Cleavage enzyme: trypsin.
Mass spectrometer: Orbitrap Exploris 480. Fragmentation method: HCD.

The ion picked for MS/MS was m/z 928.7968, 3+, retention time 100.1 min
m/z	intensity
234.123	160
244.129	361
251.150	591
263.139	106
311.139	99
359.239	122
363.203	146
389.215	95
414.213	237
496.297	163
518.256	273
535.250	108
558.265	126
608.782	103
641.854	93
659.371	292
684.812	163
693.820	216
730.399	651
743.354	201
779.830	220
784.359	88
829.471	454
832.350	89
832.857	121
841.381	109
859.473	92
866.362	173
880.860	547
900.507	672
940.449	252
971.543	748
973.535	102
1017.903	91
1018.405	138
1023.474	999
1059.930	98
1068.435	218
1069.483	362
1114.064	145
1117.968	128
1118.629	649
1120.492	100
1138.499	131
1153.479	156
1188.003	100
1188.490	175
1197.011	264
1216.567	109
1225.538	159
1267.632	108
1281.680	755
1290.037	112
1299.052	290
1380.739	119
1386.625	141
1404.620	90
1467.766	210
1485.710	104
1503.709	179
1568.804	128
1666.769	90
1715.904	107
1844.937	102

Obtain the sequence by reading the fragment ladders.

The precursor ion at m/z 928.7968 carries charge 3+, so its neutral mass is 2783.369 Da.

The y series is read from the C-terminus and starts from water plus a proton (19.018):
y? 359.239: +340.221 = a gap (residues unknown)
y? 496.297: +137.058 = H
y? 659.371: +163.074 = Y
y? 730.399: +71.028 = A
y? 829.471: +99.072 = V
y? 900.507: +71.036 = A
y? 971.543: +71.036 = A
y? 1118.629: +147.086 = F
y? 1281.680: +163.051 = Y
y? 1380.739: +99.059 = V
y? 1467.766: +87.027 = S
y? 1568.804: +101.038 = T
End of the y ladder to MH+: 1215.57 = a gap (residues unknown)

b ions: N-terminus first, starting mass one proton (1.007):
b2 251.150: +250.143 = a gap (could be H + L/I, in either order)
b3 414.213: +163.063 = Y
b5 558.265: +144.052 = a gap (could be G + S, in either order)
b7 784.359: +226.094 = a gap (could be E + P, in either order)
b8 841.381: +57.022 = G
b9 940.449: +99.068 = V
b10 1069.483: +129.034 = E
b11 1216.567: +147.084 = F
b? 1503.709: +287.142 = a gap (could be M + R, or T + W, in either order)
b? 1666.769: +163.060 = Y

Partial sequence: [gap 250.143]Y[gap 144.052][gap 226.094]GVEFTSVYFAAVAYH[gap 340.221].

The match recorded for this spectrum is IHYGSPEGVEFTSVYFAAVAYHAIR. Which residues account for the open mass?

The gap of 250.143 is IH, calculated 250.143.
The gap of 144.052 is GS, calculated 144.053.
The gap of 226.094 is PE, calculated 226.095.
The gap of 340.221 is AIR, calculated 340.222.
Total: 2783.371 Da calculated, 2783.369 Da from the precursor.

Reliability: 0.99
Labelled peaks:
251.150	b2
263.139	int. VY
311.139	int. YF
359.239	y3
389.215	int. FAAV
414.213	b3
496.297	y4
535.250	b10++
558.265	b5
608.782	b11++
659.371	y5
693.820	b13-H2O++
730.399	y6
743.354	b14-H2O++
784.359	b7
829.471	y7
841.381	b8
900.507	y8
940.449	b9
971.543	y9
1069.483	b10
1114.064	y20++
1118.629	y10
1216.567	b11
1267.632	y23++
1281.680	y11
1380.739	y12
1386.625	b13-H2O
1404.620	b13
1467.766	y13
1485.710	b14-H2O
1503.709	b14
1568.804	y14
1666.769	b15
1715.904	y15
1844.937	y16